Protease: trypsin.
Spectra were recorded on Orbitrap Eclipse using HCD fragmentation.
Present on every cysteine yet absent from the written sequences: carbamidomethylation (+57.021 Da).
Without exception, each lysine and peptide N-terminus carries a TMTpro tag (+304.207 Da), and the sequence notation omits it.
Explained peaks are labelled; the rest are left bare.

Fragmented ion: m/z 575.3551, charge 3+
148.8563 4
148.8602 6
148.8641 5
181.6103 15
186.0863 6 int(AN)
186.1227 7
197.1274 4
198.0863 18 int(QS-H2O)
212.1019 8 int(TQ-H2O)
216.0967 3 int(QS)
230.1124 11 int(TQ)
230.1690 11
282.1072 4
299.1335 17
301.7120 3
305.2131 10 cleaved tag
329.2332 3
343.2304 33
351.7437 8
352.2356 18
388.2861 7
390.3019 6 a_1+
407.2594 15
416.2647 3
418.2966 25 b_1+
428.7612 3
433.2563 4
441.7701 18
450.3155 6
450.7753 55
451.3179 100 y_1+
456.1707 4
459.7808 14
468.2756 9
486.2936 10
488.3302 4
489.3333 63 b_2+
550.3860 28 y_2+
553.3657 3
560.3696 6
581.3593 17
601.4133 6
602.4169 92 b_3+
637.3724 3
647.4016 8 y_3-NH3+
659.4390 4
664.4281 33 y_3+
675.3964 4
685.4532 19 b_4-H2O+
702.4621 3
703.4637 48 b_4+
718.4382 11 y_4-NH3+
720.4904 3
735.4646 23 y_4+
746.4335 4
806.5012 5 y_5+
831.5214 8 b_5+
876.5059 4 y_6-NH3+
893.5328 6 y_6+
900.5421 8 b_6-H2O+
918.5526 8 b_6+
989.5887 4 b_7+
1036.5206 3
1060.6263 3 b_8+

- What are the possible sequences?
  IALTQSAANVK - very strong, 99%

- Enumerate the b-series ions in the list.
  b1, b2, b3, b4, b5, b6, b7 and b8.

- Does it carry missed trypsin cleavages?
  Zero missed sites.

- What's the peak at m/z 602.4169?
  The ion at m/z 602.4169 is b_3+, corresponding to the first 3 residues (IAL), charge 1+.

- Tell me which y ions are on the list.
  y1, y2, y3, y4, y5 and y6.